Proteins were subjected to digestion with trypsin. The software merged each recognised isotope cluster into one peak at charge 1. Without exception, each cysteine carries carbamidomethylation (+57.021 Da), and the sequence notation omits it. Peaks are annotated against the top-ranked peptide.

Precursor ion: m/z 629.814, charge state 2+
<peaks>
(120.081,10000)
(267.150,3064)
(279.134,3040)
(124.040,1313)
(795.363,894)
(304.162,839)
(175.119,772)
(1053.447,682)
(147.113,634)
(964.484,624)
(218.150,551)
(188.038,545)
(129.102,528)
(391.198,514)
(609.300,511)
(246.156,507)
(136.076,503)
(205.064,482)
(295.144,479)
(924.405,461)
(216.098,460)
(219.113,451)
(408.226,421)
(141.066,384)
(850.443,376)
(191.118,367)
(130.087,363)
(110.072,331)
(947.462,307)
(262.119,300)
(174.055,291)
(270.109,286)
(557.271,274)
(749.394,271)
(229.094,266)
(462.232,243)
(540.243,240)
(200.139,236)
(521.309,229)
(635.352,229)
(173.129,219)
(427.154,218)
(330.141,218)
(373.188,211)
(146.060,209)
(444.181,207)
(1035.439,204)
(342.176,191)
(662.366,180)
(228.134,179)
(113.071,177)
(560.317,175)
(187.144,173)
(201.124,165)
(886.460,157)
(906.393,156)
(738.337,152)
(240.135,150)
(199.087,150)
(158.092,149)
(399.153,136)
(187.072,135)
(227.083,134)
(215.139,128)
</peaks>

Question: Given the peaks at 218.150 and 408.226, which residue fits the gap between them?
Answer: A residue mass of 190.074, that of tryptophan (W) with oxidation to kynurenine, matches the observed gap of 190.076.

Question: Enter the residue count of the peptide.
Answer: It contains 10 residues.

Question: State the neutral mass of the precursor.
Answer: The calculation (m/z − 1.00728) × 2 returns 1257.613 Da.

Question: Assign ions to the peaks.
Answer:
147.11,y1
218.15,y2
408.23,y3
521.31,y4
635.35,y5
749.39,y6
850.44,y7
964.48,y8
295.14,b2
129.10,y1-18
130.09,y1-17
200.14,y2-18
201.12,y2-17
391.20,y3-17
947.46,y8-17
267.15,a2
216.10,int NT
228.13,int NL
229.09,int NN
262.12,int FN
330.14,int NTN
342.18,int NNL
444.18,int NTNN
120.08,imm. F

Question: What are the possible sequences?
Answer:
  FFNTNNLW(kyn)AK (90%)

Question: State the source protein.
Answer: UTP--glucose-1-phosphate uridylyltransferase (LOC118277941, A0A9R0DH86, Spodoptera frugiperda), residues 338 to 347; number of other genes with the same peptide: 1.